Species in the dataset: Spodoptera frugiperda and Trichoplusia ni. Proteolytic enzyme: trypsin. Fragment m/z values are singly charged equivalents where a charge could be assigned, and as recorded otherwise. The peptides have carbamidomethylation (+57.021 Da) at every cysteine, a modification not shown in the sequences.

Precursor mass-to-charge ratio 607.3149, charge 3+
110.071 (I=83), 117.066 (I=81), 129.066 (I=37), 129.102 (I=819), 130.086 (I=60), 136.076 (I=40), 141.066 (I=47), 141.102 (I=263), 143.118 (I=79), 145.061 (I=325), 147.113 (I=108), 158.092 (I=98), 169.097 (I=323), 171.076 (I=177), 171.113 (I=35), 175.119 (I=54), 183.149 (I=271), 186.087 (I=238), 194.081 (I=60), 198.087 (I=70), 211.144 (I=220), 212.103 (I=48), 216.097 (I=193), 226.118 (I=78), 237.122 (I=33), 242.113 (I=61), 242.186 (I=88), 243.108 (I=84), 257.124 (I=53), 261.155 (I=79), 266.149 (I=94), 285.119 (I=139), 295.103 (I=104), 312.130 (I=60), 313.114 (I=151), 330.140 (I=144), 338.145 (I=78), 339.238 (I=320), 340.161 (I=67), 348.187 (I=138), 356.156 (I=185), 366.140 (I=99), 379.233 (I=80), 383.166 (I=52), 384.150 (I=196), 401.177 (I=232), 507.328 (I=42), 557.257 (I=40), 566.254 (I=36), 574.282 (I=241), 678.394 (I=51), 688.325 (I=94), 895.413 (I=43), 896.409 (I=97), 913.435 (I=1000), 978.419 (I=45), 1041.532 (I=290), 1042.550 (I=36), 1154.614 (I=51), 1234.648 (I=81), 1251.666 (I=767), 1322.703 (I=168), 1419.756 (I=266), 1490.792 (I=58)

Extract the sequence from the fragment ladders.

The 3+ precursor at m/z 607.3149 corresponds to a neutral mass of 1818.923 Da.

y series read C-terminus first; origin at water plus a proton (19.018):
y1 147.113: +128.095 = K
y2 261.155: +114.042 = N
y3 348.187: +87.032 = S
y5 574.282: +226.095 = a gap, perhaps E + P
y6 688.325: +114.043 = N
y8 913.435: +225.110 = a gap, perhaps P + Q
y9 1041.532: +128.097 = K
y10 1154.614: +113.082 = L/I
y11 1251.666: +97.052 = P
y12 1322.703: +71.037 = A
y13 1419.756: +97.053 = P
y14 1490.792: +71.036 = A
Gap from the last y ion to MH+: 329.14 = unidentified residues

b fragments, read from the N-terminus, starting with one proton (1.007):
b2 145.061: +144.054 = a gap, perhaps G + S
b3 216.097: +71.036 = A
b4 330.140: +114.043 = N
b5 401.177: +71.037 = A

Combined: (144.054 Da)ANAPAPLK(225.110 Da)N(226.095 Da)SNK. These steps give only the mass of each gap. L stands for leucine or isoleucine, which have the same mass.

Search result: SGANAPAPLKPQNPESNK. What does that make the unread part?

144.054 = SG (calculated 144.053)
225.110 = PQ (calculated 225.111)
226.095 = PE (calculated 226.095)
The peptide's calculated mass is 1818.922 Da.

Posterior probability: 0.99
Interpreted peaks:
m/z 117.066: a2+
m/z 129.066: GA internal
m/z 129.102: y1-H2O+
m/z 130.086: y1-NH3+
m/z 141.102: AP-CO internal
m/z 145.061: b2+
m/z 147.113: y1+
m/z 158.092: AN-CO internal
m/z 169.097: AP internal
m/z 183.149: PL-CO internal
m/z 186.087: AN internal
m/z 198.087: b3-H2O+
m/z 211.144: PL internal
m/z 212.103: NP internal
m/z 216.097: b3+
m/z 226.118: PQ internal
m/z 242.186: LK internal
m/z 243.108: QN internal
m/z 257.124: ANA internal
m/z 261.155: y2+
m/z 266.149: PAP internal
m/z 312.130: b4-H2O+
m/z 313.114: b4-NH3+
m/z 330.140: b4+
m/z 339.238: PLK internal
m/z 340.161: PQN internal
m/z 348.187: y3+
m/z 379.233: PAPL internal
m/z 383.166: b5-H2O+
m/z 384.150: b5-NH3+
m/z 401.177: b5+
m/z 507.328: PAPLK internal
m/z 557.257: y5-NH3+
m/z 566.254: PQNPE internal
m/z 574.282: y5+
m/z 678.394: PLKPQN internal
m/z 688.325: y6+
m/z 896.409: y8-NH3+
m/z 913.435: y8+
m/z 1041.532: y9+
m/z 1154.614: y10+
m/z 1234.648: y11-NH3+
m/z 1251.666: y11+
m/z 1322.703: y12+
m/z 1419.756: y13+
m/z 1490.792: y14+